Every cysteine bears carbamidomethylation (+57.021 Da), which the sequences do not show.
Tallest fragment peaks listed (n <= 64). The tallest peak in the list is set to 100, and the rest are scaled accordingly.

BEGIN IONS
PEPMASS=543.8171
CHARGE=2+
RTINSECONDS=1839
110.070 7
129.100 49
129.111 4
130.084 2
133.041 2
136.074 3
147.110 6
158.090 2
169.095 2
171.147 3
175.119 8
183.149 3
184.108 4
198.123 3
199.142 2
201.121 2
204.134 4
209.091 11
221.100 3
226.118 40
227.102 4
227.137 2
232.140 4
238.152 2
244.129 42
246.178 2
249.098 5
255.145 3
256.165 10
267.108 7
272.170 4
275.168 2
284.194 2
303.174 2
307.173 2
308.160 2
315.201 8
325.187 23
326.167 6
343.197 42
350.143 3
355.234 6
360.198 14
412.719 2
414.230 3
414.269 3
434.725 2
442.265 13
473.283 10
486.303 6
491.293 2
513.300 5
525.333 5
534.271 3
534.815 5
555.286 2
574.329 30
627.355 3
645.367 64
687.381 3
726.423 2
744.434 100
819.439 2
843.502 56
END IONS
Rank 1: DKVVATIGAGR
Certainty: 0.99
Other candidates: none in contention
Modifications: none; Molecular formula: C46H83N15O15; Calculated mass: 1085.6193 Da; Precursor error: +0.3 ppm; Explained intensity: 73%
What each peak is: y1-NH3+ 158.090, y1+ 175.119, internal VV 199.142, b2-H2O+ 226.118, b2-NH3+ 227.102, y2+ 232.140, b2+ 244.129, y3+ 303.174, a3+ 315.201, b3-H2O+ 325.187, b3-NH3+ 326.167, b3+ 343.197, y4+ 360.198, a4+ 414.269, b4+ 442.265, y5+ 473.283, y10++ 486.303, b5+ 513.300, p-H2O++ 534.815, y6+ 574.329, y7-H2O+ 627.355, y7+ 645.367, y8-H2O+ 726.423, y8+ 744.434, y9+ 843.502

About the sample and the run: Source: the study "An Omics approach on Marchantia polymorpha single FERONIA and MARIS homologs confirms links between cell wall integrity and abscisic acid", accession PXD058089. The sample analysed here came from Marchantia polymorpha. Experimental condition: run type: fraction series; material: thallus with rhizoids; pooled conditions: Tak-1, Tak-2, Mpfer-1, Mpmri-1; extract: strong cation exchange fractionation; fraction: SCX fraction 7. The digesting enzyme was trypsin. These are HCD spectra acquired on Q Exactive Plus.